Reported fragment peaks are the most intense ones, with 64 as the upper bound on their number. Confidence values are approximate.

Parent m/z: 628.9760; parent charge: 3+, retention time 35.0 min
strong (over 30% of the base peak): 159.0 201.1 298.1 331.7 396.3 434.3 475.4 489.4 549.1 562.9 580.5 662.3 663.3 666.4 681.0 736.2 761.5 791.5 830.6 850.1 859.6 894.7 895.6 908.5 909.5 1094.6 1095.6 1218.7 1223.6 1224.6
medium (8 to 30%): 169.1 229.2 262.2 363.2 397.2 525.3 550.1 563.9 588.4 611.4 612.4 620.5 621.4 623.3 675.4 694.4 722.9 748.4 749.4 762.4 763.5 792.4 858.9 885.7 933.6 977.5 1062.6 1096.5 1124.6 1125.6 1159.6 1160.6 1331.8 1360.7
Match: PAEVQHEWFVIDATDK, 0.99
Modified residues: none | Elemental formula: C86H125N21O27 | Error: +0.4 ppm | Intensity explained: 60% | Cleavages seen: 11 of 15 | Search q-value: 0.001
Assignments:
y6 or b6	662.3
y15++	894.7
y5	549.1
y8	908.5
b7++	396.3
b8++	489.4
y7	761.5
y9	1094.6
b9++	562.9
y4	434.3
b6++ or y6++	331.7
b7	791.5
y11++	681.0
b3	298.1
y10 or b10	1223.6
y9 iso1	1095.6
y8 iso1	909.5
imm. W	159.0
b9	1124.6
b2	169.1
precursor-H2O+++	623.3
b5	525.3
b10++ or y10++	612.4
y5 iso1	550.1
y7 iso1	762.4
b7 iso1	792.4
b9 iso1	1125.6
y2	262.2
y11	1360.7
y14++	858.9
y3	363.2
b8	977.5

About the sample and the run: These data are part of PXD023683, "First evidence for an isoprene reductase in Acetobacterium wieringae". Experimental condition: organism: enrichment culture (Acetobacterium wieringae and Comamonas sp.); material: cells; medium: H2/bicarbonate minimal medium; treatment: no isoprene; time: 10 days. Digested with trypsin. Instrument and fragmentation method: Orbitrap Fusion Lumos, HCD. Fragment tolerance: 0.5 m/z.